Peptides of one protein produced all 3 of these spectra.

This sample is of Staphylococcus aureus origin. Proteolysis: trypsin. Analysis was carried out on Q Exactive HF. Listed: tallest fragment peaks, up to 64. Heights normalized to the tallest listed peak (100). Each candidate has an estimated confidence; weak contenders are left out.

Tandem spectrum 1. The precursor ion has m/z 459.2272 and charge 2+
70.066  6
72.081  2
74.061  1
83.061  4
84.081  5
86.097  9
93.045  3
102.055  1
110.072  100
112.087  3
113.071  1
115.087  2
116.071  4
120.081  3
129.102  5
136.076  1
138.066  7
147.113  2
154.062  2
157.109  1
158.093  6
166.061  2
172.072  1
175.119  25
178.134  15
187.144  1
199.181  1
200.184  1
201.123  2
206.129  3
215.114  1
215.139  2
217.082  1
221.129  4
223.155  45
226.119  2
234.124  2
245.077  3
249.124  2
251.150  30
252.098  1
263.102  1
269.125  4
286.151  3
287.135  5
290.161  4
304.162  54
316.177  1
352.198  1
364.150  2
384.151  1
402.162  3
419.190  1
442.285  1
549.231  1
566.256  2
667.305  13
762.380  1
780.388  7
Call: HLTFDER
Confidence in the match: 0.99
What each peak is:
| m/z | ion |
|---|---|
| 74.06 | imm(T) |
| 86.10 | imm(L/I) |
| 102.06 | imm(E) |
| 110.07 | imm(H) |
| 112.09 | imm(R-NH3) |
| 120.08 | imm(F) |
| 157.11 | y1-H2O |
| 158.09 | y1-NH3 |
| 175.12 | y1 |
| 187.14 | internal LT-CO |
| 215.14 | internal LT |
| 217.08 | internal DE-CO |
| 221.13 | internal TF-CO |
| 223.16 | a2 |
| 245.08 | internal DE |
| 249.12 | internal TF |
| 251.15 | b2 |
| 263.10 | internal FD |
| 286.15 | y2-H2O |
| 287.14 | y2-NH3 |
| 304.16 | y2 |
| 352.20 | b3 |
| 364.15 | internal TFD |
| 402.16 | y3-NH3 |
| 419.19 | y3 |
| 549.23 | y4-NH3 |
| 566.26 | y4 |
| 667.31 | y5 |
| 762.38 | y6-H2O |
| 780.39 | y6 |

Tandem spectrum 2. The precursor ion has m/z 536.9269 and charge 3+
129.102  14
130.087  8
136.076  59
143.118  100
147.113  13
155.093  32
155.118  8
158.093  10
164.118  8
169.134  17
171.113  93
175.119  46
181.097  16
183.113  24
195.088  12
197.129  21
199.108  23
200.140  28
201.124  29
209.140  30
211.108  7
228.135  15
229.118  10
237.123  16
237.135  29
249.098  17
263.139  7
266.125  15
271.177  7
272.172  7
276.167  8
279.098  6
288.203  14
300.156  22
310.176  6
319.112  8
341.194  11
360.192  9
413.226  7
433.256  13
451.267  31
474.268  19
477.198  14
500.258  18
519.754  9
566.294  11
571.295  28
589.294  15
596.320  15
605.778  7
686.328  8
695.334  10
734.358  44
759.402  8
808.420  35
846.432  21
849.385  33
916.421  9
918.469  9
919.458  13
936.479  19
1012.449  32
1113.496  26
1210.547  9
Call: AVEVPTYDYASHTR
Confidence in the match: 0.99
What each peak is:
| m/z | ion |
|---|---|
| 136.08 | imm(Y) |
| 143.12 | a2 |
| 158.09 | y1-NH3 |
| 169.13 | internal VP-CO |
| 171.11 | b2 |
| 175.12 | y1 |
| 181.10 | internal PT-H2O |
| 197.13 | internal VP |
| 199.11 | internal PT |
| 201.12 | internal VE-CO |
| 211.11 | internal VE-H2O |
| 229.12 | internal VE |
| 276.17 | y2 |
| 279.10 | internal YD |
| 300.16 | b3 |
| 413.23 | y3 |
| 477.20 | internal PTYD |
| 500.26 | y4 |
| 571.30 | y5 |
| 605.78 | y10(2+) |
| 734.36 | y6 |
| 849.39 | y7 |
| 1012.45 | y8 |
| 1113.50 | y9 |
| 1210.55 | y10 |
Likely interfering peptide: HVPVYVTEDMVGHK (3+, m/z 537.60): y1 147.11, b2 237.14, y3 341.19, b4 433.26, b5 596.32, y6 686.33, y8 916.42

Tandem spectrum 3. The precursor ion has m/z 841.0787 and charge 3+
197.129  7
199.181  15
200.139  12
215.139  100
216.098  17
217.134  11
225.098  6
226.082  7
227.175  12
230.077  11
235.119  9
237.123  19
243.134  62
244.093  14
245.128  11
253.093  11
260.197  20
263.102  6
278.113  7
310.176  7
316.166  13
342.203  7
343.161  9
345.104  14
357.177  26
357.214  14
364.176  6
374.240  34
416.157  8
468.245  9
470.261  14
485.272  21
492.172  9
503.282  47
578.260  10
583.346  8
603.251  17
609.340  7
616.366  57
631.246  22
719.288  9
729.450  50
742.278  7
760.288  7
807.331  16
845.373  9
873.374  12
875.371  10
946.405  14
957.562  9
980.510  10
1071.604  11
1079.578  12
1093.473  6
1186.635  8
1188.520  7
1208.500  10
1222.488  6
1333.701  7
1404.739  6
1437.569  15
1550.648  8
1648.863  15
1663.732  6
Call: LETNYDHPFAFDNDLLIENLK
Confidence in the match: 0.99
What each peak is:
| m/z | ion |
|---|---|
| 199.18 | internal LL-CO |
| 215.14 | a2 |
| 216.10 | internal TN |
| 217.13 | internal PF-CO |
| 225.10 | internal DH-CO |
| 226.08 | internal EN-H2O |
| 227.18 | internal LL |
| 230.08 | internal DN |
| 235.12 | internal HP |
| 243.13 | b2 |
| 244.09 | internal EN |
| 245.13 | internal PF |
| 253.09 | internal DH |
| 260.20 | y2 |
| 263.10 | internal FD |
| 278.11 | internal NY |
| 316.17 | internal PFA |
| 342.20 | internal DLL |
| 343.16 | internal NDL |
| 345.10 | internal DND |
| 357.18 | internal IEN |
| 357.21 | y3-NH3 |
| 374.24 | y3 |
| 416.16 | internal YDH |
| 470.26 | internal LIEN |
| 485.27 | y4-H2O |
| 492.17 | internal FDND |
| 503.28 | y4 |
| 578.26 | internal PFAFD |
| 616.37 | y5 |
| 719.29 | b6-NH3 |
| 729.45 | y6 |
| 873.37 | b7 |
| 957.56 | y8 |
| 1071.60 | y9 |
| 1186.64 | y10 |
| 1333.70 | y11 |
| 1404.74 | y12 |
| 1648.86 | y14 |

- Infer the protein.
  Uridine kinase (udk, P67410).

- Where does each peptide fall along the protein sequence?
  HLTFDER (47-53), LETNYDHPFAFDNDLLIENLK (54-74), AVEVPTYDYASHTR (81-94).

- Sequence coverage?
  Sequence coverage: 42/207 residues, 20%.